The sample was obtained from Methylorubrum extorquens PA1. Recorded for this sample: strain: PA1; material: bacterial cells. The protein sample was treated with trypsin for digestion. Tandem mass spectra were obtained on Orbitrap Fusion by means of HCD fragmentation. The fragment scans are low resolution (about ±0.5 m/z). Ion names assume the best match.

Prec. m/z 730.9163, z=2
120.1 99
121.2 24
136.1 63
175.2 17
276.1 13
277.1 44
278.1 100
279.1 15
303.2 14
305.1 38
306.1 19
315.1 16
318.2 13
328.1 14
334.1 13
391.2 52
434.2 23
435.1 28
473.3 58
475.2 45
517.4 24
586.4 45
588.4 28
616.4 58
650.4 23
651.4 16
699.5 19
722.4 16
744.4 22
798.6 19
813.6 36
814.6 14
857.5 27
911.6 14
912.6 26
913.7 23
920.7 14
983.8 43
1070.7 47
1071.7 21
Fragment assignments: 136.1 (imm. Y), 175.2 (y1), 278.1 (b2), 303.2 (y2), 391.2 (b3), 473.3 (y4), 517.4 (b5-H2O), 586.4 (y5), 699.5 (y6), 744.4 (b7-H2O), 813.6 (y7), 814.6 (y7 isotope), 857.5 (b8-H2O), 983.8 (y9), 1070.7 (y10), 1071.7 (y10 isotope)
Match: (carb)-AYLSGLNIIGLQR
Estimated confidence: 85%
Other contenders: another sequence or form, 15%
PTMs: carbamylation on the N-terminus | Chemical formula: C65H109N19O19 | Calculated mass: 1459.8147 Da | Precursor error: +2.3 ppm | Matched intensity: 48% | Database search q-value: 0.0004 | Protein: Acyl-[acyl-carrier-protein]--UDP-N-acetylglucosamine O-acyltransferase (lpxA, A0A2N9AIM4) | Neutral mass: 1459.818 Da | Residues the ladder does not order: A1-Y2, G5-L6, G10-L11